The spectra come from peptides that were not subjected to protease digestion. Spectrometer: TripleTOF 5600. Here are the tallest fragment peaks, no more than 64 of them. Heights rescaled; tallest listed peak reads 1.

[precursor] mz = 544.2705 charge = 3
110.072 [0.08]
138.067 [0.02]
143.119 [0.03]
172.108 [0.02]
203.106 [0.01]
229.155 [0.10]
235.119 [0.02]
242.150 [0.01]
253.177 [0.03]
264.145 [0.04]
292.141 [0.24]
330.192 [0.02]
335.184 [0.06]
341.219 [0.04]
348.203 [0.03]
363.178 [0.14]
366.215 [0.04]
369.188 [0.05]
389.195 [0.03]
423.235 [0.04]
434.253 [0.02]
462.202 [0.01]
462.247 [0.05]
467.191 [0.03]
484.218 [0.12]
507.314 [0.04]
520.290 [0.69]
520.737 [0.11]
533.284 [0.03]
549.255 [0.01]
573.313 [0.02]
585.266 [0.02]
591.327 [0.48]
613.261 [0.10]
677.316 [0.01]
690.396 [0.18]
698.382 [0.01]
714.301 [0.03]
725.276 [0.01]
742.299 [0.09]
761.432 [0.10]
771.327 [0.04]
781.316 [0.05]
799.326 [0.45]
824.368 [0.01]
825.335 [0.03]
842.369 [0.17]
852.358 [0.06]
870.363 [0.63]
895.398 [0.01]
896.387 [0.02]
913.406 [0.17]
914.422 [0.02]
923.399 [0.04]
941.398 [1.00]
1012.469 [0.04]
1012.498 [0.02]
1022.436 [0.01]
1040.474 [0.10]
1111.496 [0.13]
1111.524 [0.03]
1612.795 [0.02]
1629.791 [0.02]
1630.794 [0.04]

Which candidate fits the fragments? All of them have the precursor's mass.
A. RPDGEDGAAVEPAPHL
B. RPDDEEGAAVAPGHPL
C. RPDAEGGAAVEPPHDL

Answer: B

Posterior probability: 90%
Peak labels: 229.155 [y2 +PL], 366.215 [y3 +H], 423.235 [y4 +G], 520.290 [y5 +P], 591.327 [y6 +A], 690.396 [y7 +V], 761.432 [y8 +A], 369.188 [b3 +RPD], 484.218 [b4 +D], 613.261 [b5 +E], 742.299 [b6 +E], 799.326 [b7 +G], 870.363 [b8 +A], 941.398 [b9 +A], 1040.474 [b10 +V], 520.737 [b10²⁺], 1111.496 [b11 +A], 348.203 [y3-H2O], 467.191 [b4-NH3], 725.276 [b6-NH3], 781.316 [b7-H2O], 852.358 [b8-H2O], 923.399 [b9-H2O], 462.202 [b9-H2O²⁺], 585.266 [a5], 771.327 [a7], 842.369 [a8], 913.406 [a9], 1012.469 [a10], 1630.794 [precursor], 235.119 [int HP], 242.150 [int AAV], 292.141 [int PGH], 363.178 [int APGH], 389.195 [int PGHP], 110.072 [imm H]